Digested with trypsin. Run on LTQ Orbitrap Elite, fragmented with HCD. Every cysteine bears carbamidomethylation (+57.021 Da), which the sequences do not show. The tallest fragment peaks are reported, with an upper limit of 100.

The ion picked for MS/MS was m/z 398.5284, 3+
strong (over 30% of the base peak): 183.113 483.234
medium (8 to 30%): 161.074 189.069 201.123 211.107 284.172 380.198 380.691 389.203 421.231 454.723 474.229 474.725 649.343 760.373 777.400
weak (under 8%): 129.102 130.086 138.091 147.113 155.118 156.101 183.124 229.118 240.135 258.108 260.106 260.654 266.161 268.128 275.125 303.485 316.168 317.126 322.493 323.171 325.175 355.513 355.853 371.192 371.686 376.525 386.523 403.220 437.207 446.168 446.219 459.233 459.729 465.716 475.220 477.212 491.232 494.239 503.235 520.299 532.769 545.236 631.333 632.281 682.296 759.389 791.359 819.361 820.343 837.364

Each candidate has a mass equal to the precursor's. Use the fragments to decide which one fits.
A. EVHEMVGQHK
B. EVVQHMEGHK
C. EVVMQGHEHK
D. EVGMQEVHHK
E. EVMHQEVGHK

Answer: D (EVGMQEVHHK). Matches (b and y ions) = 5 for A, 5 for B, 6 for C, 14 for D and 5 for E.

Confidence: 0.99
Peak identities: 129.10 = y1-H2O, 130.09 = y1-NH3, 147.11 = y1, 161.07 = internal GM-CO, 189.07 = internal GM, 201.12 = a2, 211.11 = b2-H2O, 229.12 = b2, 258.11 = internal QE, 260.11 = internal MQ, 260.65 = y4++, 266.16 = y2-H2O, 268.13 = b3-H2O, 275.13 = internal HH, 284.17 = y2, 303.49 = y7+++, 316.17 = y5-H2O++, 317.13 = internal GMQ, 322.49 = y8+++, 325.18 = y5++, 355.51 = y9+++, 380.20 = y6-H2O++, 380.69 = y6-NH3++, 389.20 = y6++, 403.22 = y3-H2O, 421.23 = y3, 446.17 = internal GMQE, 454.72 = y7++, 474.23 = y8-H2O++, 474.73 = y8-NH3++, 483.23 = y8++, 494.24 = internal QEVH, 503.24 = internal EVHH, 520.30 = y4, 532.77 = y9++, 545.24 = b5, 631.33 = y5-H2O, 649.34 = y5, 759.39 = y6-H2O, 760.37 = y6-NH3, 777.40 = y6